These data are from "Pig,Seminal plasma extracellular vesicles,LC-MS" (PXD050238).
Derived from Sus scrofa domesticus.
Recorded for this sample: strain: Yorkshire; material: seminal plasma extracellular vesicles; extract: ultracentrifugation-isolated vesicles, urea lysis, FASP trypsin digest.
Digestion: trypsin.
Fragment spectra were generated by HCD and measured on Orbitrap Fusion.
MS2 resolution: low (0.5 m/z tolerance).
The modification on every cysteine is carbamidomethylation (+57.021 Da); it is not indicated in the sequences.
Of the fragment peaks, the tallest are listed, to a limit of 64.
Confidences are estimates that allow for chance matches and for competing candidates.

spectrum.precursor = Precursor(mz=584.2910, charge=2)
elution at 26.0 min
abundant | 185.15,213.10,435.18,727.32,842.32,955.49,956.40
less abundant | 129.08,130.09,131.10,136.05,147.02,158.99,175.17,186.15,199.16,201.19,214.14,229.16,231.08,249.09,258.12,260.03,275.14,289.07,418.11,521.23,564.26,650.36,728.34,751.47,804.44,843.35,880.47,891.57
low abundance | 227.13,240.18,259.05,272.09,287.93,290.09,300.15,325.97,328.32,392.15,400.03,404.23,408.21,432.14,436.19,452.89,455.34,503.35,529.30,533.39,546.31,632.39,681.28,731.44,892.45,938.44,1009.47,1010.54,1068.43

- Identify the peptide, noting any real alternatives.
  VILDYECQK (99%)

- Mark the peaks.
  147.02 y1, 275.14 y2, 435.18 y3, 564.26 y4, 727.32 y5, 842.32 y6, 955.49 y7, 1068.43 y8, 213.10 b2, 129.08 y1-H2O, 258.12 y2-NH3, 418.11 y3-NH3, 546.31 y4-H2O, 938.44 y7-NH3, 185.15 a2, 136.05 imm Y, 436.19 y3 M+1, 728.34 y5 M+1, 843.35 y6 M+1, 956.40 y7 M+1

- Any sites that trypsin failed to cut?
  There are none.

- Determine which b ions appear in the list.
  b2.

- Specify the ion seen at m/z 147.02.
  m/z 147.02: y1, the last residue (K), charge 1+.

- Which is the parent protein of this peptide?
  Purine nucleoside phosphorylase (PNP, A0A8D2CDT2), residues 260 to 268.